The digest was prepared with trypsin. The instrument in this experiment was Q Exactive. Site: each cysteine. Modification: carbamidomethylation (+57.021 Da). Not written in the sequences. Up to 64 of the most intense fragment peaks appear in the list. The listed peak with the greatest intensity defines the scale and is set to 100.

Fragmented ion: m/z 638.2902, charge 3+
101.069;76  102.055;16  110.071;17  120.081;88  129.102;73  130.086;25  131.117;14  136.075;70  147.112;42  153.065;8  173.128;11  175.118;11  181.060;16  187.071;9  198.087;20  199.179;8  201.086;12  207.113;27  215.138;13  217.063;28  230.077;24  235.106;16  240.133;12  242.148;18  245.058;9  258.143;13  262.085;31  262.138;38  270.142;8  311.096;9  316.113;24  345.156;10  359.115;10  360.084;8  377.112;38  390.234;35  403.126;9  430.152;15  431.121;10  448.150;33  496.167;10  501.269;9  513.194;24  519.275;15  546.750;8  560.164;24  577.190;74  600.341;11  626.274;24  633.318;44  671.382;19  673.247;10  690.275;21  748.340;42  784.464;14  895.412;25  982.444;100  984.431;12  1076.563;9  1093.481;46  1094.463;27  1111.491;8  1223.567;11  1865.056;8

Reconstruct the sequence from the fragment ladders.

Precursor m/z 638.2902, charge 3+, neutral mass 1911.849 Da.

Stepping through the y ions from the C-terminus, beginning from water plus a proton (19.018):
y1 147.112: +128.094 = K
y2 262.138: +115.026 = D
y3 390.234: +128.096 = K
y4 519.275: +129.041 = E
y5 633.318: +114.043 = N
y6 748.340: +115.022 = D
y7 895.412: +147.072 = F
y8 982.444: +87.032 = S
MH+ - last y ion: 930.41 = a stretch that the mass alone does not identify

b ions in order from the N-terminus, measured from a proton (1.007):
b2 262.085: +261.078 = possibly C(+57.02) + T, or M(+15.99) + N
b3 377.112: +115.027 = D
b4 448.150: +71.038 = A
b5 577.190: +129.040 = E
b6 690.275: +113.085 = L/I

From b 690.275, y 982.444 and the neutral mass: 241.14 = possibly L/I + Q

That gives <261.078>DAEL<241.14>SFDNEKDK; these steps do not settle the rest. Leu and Ile weigh the same, so both are written L.

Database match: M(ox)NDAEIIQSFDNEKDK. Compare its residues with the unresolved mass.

261.078: M(ox)N, 261.078 by calculation
241.14: IQ, 241.143 by calculation
The whole peptide comes to 1911.852 Da, against 1911.849 measured.

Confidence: 0.99
Identified fragments:
* 147.112 = y1
* 262.138 = y2
* 390.234 = y3
* 519.275 = y4
* 633.318 = y5
* 748.340 = y6
* 895.412 = y7
* 982.444 = y8
* 262.085 = b2
* 377.112 = b3
* 448.150 = b4
* 577.190 = b5
* 690.275 = b6
* 129.102 = y1-H2O
* 130.086 = y1-NH3
* 501.269 = y4-H2O
* 1093.481 = y9-NH3
* 546.750 = y9-H2O++
* 198.087 = b2-CH4SO
* 245.058 = b2-NH3
* 360.084 = b3-NH3
* 431.121 = b4-NH3
* 513.194 = b5-CH4SO
* 560.164 = b5-NH3
* 626.274 = b6-CH4SO
* 673.247 = b6-NH3
* 187.071 = int DA
* 201.086 = int AE
* 207.113 = int SF-CO
* 230.077 = int ND
* 235.106 = int SF
* 240.133 = int EK-H2O
* 242.148 = int IQ
* 258.143 = int EK
* 316.113 = int DAE
* 430.152 = int NDAE
* 102.055 = immonium E
* 120.081 = immonium F